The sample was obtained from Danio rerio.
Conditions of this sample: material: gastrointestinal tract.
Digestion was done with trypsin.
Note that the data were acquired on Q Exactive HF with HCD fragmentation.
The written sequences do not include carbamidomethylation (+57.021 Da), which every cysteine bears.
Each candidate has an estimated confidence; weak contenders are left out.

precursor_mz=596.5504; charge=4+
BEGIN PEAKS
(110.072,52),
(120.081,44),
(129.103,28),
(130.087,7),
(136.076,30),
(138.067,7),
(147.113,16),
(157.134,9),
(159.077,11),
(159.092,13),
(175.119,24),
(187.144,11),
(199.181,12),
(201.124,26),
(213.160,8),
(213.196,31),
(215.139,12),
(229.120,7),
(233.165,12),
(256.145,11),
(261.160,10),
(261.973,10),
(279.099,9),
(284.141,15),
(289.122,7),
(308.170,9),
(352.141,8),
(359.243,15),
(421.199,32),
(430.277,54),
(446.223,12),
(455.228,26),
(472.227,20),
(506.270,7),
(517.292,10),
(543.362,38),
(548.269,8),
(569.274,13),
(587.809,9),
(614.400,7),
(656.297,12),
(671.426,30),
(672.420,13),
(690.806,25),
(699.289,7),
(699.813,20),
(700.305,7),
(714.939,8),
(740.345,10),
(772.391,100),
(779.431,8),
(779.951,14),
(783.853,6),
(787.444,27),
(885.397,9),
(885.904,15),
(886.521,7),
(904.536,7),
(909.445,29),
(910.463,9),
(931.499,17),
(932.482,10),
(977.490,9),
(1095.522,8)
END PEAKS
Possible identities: no peptide assigned